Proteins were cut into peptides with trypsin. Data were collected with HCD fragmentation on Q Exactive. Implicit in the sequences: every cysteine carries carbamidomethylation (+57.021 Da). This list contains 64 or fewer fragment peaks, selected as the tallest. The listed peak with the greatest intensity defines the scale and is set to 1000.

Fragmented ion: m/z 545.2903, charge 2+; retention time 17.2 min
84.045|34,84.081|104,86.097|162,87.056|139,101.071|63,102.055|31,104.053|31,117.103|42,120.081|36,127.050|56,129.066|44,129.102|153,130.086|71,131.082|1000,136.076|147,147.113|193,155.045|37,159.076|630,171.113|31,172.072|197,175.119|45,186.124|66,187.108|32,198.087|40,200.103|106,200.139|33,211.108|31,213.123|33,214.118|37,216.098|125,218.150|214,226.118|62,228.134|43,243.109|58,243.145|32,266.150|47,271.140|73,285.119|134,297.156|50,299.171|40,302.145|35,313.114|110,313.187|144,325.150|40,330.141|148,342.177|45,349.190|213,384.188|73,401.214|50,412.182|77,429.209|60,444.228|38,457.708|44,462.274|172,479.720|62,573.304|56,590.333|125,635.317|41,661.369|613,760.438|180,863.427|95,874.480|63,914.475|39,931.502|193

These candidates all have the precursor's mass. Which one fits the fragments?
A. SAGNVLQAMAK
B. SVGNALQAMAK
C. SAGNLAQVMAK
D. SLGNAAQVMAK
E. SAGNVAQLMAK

SAGNVAQLMAK, choice E.

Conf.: 0.99
Assignments: a2 131.08, b2 159.08, y6 661.37, y2 218.15, y3 349.19, int(GN) 172.07, y9 931.50, y1 147.11, y7 760.44, y4 462.27, imm. L/I 86.10, y1-H2O 129.10, b4 330.14, int(AQL) 313.19, imm. N 87.06, b3 216.10, y5 590.33, b4-NH3 313.11, int(AQ) 200.10, imm. K-NH3 84.08, b5-NH3 412.18, int(GNV) 271.14, y1-NH3 130.09, int(NV-CO) 186.12, imm. Q 101.07, y8 874.48, b5 429.21, int(AGN) 243.11, y5-NH3 573.30, a5 401.21, int(AGNV) 342.18, int(AG) 129.07, b3-H2O 198.09, int(VAQ) 299.17, y9-NH3 914.48, int(AQLM) 444.23, int(NV) 214.12, a4 302.15, imm. Q-NH3 84.05, y2-H2O 200.14, int(VA) 171.11, imm. M 104.05